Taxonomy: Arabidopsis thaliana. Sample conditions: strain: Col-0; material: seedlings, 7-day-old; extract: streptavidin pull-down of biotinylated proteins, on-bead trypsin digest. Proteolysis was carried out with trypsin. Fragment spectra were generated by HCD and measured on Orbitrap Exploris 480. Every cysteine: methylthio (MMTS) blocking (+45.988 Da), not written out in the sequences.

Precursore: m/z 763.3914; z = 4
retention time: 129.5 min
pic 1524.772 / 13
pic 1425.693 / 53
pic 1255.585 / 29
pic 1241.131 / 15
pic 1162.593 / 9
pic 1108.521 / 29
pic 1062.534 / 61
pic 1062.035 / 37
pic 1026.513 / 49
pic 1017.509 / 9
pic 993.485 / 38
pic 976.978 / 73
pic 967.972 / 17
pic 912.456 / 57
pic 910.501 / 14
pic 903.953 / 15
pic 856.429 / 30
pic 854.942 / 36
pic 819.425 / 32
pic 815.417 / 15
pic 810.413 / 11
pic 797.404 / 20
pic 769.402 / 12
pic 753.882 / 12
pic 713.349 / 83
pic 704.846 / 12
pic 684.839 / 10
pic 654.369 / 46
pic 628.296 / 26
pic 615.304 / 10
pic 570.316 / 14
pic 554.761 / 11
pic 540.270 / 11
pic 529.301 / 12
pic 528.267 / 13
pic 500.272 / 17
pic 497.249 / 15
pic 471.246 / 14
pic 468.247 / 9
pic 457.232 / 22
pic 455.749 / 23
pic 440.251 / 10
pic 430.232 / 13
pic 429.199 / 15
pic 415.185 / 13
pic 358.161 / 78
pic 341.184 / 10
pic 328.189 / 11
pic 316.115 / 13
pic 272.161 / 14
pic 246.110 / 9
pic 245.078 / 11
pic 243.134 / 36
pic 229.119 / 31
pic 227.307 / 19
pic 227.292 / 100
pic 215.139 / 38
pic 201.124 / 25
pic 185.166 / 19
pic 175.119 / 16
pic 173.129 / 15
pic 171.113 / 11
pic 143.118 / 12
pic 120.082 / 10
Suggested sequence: IEDLVSASLAVEDALVGLFDHSDHTLQR
Certainty: 99%
Elemental formula: C133H212N36O46
Cleavages seen: 21 of 27
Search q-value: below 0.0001
Neutral mass: 3049.536 Da
Order not fixed by the main ion series: I1-E2, S6-S8, H24-Q27
Peak labels:
175.119 → y1
654.369 → y5
769.402 → y6
856.429 → y7
993.485 → y8
497.249 → y8++
1108.521 → y9
554.761 → y9++
1255.585 → y10
628.296 → y10++
684.839 → y11++
1425.693 → y12
713.349 → y12++
1524.772 → y13
819.425 → y14++
854.942 → y15++
912.456 → y16++
976.978 → y17++
1026.513 → y18++
1062.035 → y19++
1241.131 → y23++
243.134 → b2
358.161 → b3
471.246 → b4
570.316 → b5
815.417 → b8
753.882 → y13-H2O++
810.413 → y14-H2O++
903.953 → y16-NH3++
967.972 → y17-H2O++
1017.509 → y18-H2O++
797.404 → b8-H2O
215.139 → a2
143.118 → internal AV-CO
171.113 → internal AV
173.129 → internal SL-CO
201.124 → internal SL
229.119 → internal DL
245.078 → internal ED
246.110 → internal SAS
272.161 → internal ASL
316.115 → internal EDA
328.189 → internal DLV
415.185 → internal AVED
429.199 → internal EDAL
457.232 → internal EDLV
120.082 → Imm-F
1062.534 → y19++ M+1